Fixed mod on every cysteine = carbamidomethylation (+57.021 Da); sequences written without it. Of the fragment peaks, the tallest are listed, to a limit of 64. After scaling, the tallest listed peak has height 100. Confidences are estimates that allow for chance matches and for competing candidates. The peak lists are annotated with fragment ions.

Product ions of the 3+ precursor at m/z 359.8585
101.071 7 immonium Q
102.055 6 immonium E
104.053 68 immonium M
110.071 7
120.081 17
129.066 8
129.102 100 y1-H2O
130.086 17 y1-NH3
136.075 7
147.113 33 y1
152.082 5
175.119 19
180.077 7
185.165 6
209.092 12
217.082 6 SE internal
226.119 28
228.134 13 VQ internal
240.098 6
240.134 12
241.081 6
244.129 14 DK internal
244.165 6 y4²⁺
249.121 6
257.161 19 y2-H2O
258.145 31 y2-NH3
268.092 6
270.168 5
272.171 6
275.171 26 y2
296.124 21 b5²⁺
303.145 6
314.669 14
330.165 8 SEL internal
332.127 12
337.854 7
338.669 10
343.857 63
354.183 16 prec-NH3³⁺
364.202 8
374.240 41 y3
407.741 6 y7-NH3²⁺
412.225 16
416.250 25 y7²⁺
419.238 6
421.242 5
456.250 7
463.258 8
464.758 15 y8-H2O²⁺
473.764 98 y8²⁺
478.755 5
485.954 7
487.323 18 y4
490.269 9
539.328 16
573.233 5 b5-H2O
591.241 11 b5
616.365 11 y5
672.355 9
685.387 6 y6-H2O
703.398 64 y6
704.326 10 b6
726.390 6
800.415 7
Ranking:
#1 MDKSELVQK	0.99
Formula: C45H80N12O16S
Calculated monoisotopic mass: 1076.5536 Da
Mass error: +0.1 ppm
Neutral mass: 1076.554 Da
Residues the ladder does not order: none

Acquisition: Sample details: run type: standard. Fragmentation technique: HCD. These are synthetic peptides, not a digest.